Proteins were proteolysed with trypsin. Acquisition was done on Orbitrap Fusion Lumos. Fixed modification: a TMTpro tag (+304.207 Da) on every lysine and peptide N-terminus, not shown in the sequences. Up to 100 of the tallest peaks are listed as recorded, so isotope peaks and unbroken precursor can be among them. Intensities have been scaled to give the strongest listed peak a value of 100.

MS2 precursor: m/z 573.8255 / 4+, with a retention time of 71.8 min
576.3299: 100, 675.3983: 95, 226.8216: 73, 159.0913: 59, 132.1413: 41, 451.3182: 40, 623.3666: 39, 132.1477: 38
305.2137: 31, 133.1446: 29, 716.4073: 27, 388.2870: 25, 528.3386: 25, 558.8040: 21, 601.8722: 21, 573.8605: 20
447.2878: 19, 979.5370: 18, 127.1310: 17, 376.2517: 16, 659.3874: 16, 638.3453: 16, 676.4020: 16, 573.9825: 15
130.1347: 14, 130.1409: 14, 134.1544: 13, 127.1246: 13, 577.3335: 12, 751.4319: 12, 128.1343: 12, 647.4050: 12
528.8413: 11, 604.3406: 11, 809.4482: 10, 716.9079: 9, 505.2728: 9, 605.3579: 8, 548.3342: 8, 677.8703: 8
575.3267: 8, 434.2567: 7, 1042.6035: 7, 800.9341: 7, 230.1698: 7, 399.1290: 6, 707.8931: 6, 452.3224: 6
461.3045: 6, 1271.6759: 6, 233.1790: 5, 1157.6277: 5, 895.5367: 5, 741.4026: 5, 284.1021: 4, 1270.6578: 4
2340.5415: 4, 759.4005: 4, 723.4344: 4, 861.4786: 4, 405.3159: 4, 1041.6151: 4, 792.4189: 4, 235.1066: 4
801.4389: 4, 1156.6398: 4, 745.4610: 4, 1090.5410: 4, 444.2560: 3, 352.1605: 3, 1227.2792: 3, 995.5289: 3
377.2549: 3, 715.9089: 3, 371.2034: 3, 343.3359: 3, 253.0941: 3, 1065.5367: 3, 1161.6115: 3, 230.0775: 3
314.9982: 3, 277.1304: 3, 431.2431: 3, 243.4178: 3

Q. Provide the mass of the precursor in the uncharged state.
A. Multiplying (m/z − 1.00728) by 4 gives a neutral mass of 2291.273 Da.

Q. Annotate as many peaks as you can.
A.
ion	m/z
reporter	127.1246
reporter	127.1310
reporter	128.1343
reporter	130.1347
reporter	130.1409
reporter	132.1413
reporter	132.1477
reporter	133.1446
reporter	134.1544
imm(W)	159.0913
int(ND)	230.0775
tag ion	305.2137
b1	376.2517
b1 isotope	377.2549
b2	447.2878
y1	451.3182
y1 isotope	452.3224
y4++	528.3386
y4++ isotope	528.8413
a3	548.3342
b3	576.3299
b3 isotope	577.3335
y5++	601.8722
y3-H2O	605.3579
y3	623.3666
a4	647.4050
y6++	659.3874
b4	675.3983
b4 isotope	676.4020
y7-NH3++	707.8931
y7++	716.4073
y7++ isotope	716.9079
y8-NH3++	800.9341
y8-NH3++ isotope	801.4389
y8++	809.4482
b5	861.4786
b7	1090.5410

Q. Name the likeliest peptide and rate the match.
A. AAEVWNDFKGDK, 0.99

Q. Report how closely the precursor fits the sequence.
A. Computed m/z 573.8256, giving -0.1 ppm error.

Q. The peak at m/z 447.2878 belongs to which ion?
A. The peak at m/z 447.2878 comes from b2, that is, the first 2 residues (AA), charge 1+.

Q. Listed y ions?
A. y1, y3, y4, y5, y6, y7 and y8.

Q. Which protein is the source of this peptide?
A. Tetratricopeptide repeat protein (Bd3409, Q6MHX5), residues 891 to 902.